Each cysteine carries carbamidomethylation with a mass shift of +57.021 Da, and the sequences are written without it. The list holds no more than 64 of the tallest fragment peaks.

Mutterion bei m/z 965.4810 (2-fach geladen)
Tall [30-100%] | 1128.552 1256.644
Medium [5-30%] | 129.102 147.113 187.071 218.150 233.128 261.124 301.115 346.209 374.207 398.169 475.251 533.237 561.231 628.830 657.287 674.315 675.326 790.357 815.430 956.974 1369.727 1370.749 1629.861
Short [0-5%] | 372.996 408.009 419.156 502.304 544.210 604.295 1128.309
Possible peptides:
  DANPYLKPLQDAEEQAK: 99%
Modified residues: none
Calculated mass: 1928.9480 Da
Explained intensity: 95%
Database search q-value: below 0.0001
Protein match: Uncharacterized protein (A0A3Q7FTM5)
Observed mass: 1928.947 Da
Residues whose order the peaks leave open: D1-A2, P8-Q10
Annotated peaks:
1128.552  y(10)
1256.644  y(11)
815.430  y(14)++
261.124  internal PY
675.326  y(6)
398.169  b(4)
301.115  b(3)
374.207  internal PYL
1369.727  y(12)
129.102  y(1)-H2O
533.237  a(5)
790.357  y(7)
956.974  parent-NH3++
674.315  b(6)
561.231  b(5)
657.287  b(6)-NH3
147.113  y(1)
233.128  internal PY-CO
218.150  y(2)
475.251  y(4)
1629.861  y(14)
628.830  y(11)++
187.071  b(2)
346.209  y(3)
544.210  b(5)-NH3
604.295  y(5)
502.304  internal PYLK

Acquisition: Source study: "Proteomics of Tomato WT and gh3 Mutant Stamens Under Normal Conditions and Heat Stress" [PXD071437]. Sample species: Solanum lycopersicum. The sample: strain: Micro-Tom; material: stamens from 10 mm floral buds. Digestion of the proteins employed trypsin. Which instrument? Q Exactive.